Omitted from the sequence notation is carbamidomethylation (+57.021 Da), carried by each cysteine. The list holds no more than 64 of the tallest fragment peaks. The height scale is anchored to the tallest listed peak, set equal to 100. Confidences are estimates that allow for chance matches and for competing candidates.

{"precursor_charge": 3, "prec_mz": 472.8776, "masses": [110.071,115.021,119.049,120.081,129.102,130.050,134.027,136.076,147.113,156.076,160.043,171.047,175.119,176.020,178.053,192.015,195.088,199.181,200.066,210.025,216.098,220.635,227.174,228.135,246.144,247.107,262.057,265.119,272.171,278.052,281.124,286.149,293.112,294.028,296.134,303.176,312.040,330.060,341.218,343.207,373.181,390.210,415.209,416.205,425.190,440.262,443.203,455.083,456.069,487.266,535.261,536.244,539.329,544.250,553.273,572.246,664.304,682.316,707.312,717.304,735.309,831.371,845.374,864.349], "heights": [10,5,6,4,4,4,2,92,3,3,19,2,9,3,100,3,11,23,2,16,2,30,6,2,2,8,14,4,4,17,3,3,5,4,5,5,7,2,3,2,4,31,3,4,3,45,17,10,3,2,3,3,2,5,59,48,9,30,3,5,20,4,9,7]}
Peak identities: 175.119 (y1), 303.176 (y2), 390.210 (y3), 553.273 (y4), 682.316 (y5), 845.374 (y6), 195.088 (b2), 296.134 (b3), 443.203 (b4), 572.246 (b5), 735.309 (b6), 864.349 (b7), 286.149 (y2-NH3), 373.181 (y3-NH3), 535.261 (y4-H2O), 536.244 (y4-NH3), 664.304 (y5-H2O), 425.190 (b4-H2O), 717.304 (b6-H2O), 415.209 (a4), 544.250 (a5), 707.312 (a6), 216.098 (internal SQ), 265.119 (internal EY-CO), 293.112 (internal EY), 110.071 (immonium H), 120.081 (immonium F), 136.076 (immonium Y)
Interpretation: HGTFEYEYSQR
How sure: confident, 99%
Next best: none close
Elemental formula: C63H85N17O21; Calculated mass: 1415.6106 Da; Mass error: +0.3 ppm; Bond coverage: 9 of 10; Protein's organism: Homo sapiens; Termini: one end was not made by the enzyme; Stretches of unproven order: H1-G2

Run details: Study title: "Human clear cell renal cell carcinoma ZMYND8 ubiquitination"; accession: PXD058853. Derived from Homo sapiens. Sample details: strain: HEK293T; material: cell lysate immunoprecipitate; genotype: overexpression of tagged ZMYND8, ubiquitin and SPOP. The proteins had been digested by trypsin. The instrument in this experiment was LTQ Orbitrap Elite. Multiply charged fragments may be listed at their singly charged m/z, since the data were charge-deconvoluted.